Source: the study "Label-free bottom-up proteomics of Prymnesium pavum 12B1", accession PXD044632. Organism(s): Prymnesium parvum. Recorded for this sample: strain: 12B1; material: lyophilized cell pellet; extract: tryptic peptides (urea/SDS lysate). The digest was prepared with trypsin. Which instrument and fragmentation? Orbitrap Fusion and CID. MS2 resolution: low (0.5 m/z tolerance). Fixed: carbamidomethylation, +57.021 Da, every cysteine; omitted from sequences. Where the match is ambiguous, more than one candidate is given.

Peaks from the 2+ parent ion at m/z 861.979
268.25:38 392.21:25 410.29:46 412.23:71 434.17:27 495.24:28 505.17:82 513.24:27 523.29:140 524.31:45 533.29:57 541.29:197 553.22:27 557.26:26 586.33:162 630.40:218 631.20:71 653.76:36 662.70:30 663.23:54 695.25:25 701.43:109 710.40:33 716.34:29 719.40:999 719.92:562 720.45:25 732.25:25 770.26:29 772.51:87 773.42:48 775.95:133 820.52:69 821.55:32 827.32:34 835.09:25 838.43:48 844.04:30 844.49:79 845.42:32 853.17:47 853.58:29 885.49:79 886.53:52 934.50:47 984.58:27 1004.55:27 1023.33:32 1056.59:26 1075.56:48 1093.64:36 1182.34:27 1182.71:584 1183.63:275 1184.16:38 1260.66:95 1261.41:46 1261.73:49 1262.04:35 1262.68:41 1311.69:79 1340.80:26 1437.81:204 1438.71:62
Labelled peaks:
268.25	b_3-H2O
513.24	a_6
523.29	b_6-H2O
533.29	y_5
541.29	b_6
630.40	y_6
631.20	y_6 13C
701.43	y_7
719.40	y_15 2+
772.51	y_8
773.42	y_8 13C
775.95	y_16 2+
820.52	b_9-H2O
821.55	b_9-H2O 13C
838.43	b_9
853.17	precursor-H2O 2+
885.49	y_9
886.53	y_9 13C
984.58	y_10
1004.55	b_11-H2O
1075.56	b_12-H2O
1093.64	b_12
1182.71	y_12
1183.63	y_12 13C
1340.80	y_14
1437.81	y_15
1438.71	y_15 13C
First choice: ATIPSAPTVIAAPTSPTK [very high]
Elemental formula: C77H131N19O25
Monoisotopic mass: 1721.9564 Da
Bonds covered: 10 of 17
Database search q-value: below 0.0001
Residues the ladder does not order: A1-T2, S5-A6, P7-T8, T14-K18